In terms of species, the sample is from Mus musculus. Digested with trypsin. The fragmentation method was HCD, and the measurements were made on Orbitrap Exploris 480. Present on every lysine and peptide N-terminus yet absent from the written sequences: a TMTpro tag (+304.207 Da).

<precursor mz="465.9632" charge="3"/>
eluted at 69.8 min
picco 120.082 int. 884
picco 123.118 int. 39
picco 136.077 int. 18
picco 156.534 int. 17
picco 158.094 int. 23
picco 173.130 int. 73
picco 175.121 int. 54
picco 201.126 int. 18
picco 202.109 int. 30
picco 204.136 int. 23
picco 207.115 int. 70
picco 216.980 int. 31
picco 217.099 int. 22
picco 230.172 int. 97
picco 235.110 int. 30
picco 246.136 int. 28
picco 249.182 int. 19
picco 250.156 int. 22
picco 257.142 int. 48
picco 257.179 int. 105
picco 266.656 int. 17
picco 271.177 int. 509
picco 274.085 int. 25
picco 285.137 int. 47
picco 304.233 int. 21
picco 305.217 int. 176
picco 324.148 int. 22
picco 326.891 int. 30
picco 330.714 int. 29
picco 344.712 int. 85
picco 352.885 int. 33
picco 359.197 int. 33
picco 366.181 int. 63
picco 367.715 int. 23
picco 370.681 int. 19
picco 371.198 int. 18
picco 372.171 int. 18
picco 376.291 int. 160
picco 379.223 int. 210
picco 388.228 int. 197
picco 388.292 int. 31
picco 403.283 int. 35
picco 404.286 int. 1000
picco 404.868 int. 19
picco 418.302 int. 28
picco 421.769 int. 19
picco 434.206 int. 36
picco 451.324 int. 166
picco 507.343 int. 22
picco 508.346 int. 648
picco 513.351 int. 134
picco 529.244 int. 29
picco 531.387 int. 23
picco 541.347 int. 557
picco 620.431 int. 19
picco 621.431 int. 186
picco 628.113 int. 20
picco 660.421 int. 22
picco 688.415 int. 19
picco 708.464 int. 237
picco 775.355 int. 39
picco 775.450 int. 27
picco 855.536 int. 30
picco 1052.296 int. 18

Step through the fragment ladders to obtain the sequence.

From precursor m/z 465.9632 and charge 3+, the neutral mass comes to 1394.868 Da.

Reading the y ions from the C-terminus, with water plus a proton (19.018) as the start:
y1 451.324: +432.306 = K(+304.21)
y2 508.346: +57.022 = G
y3 621.431: +113.085 = L/I
y4 708.464: +87.033 = S
y5 855.536: +147.072 = F
Remainder from the last y ion to MH+: 540.34 = a gap that could be H + V, after taking off the terminal +304.21

Stepping through the b ions from the N-terminus, beginning from a proton (1.007):
b1 404.286: +403.279 = V with the terminal +304.21
b2 541.347: +137.061 = H
b3 688.415: +147.068 = F
b4 775.450: +87.035 = S
Last b ion to MH+ minus water: 602.41 = residues left unassigned

Record: peptide VHFSIGK, matched; mass 1394.853 Da, calculated. The mass differences alone cannot distinguish L from I.

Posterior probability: 99%
Peaks accounted for:
451.324,y1
508.346,y2
621.431,y3
708.464,y4
855.536,y5
404.286,b1
541.347,b2
271.177,b2^2
688.415,b3
344.712,b3^2
775.450,b4
388.228,b4^2
379.223,b4-H2O^2
376.291,a1
513.351,a2
660.421,a3
173.130,int SI-CO
201.126,int SI
207.115,int FS-CO
217.099,int FS-H2O
235.110,int FS
257.142,int HF-CO
285.137,int HF
372.171,int HFS
120.082,Imm-F
305.217,whole tag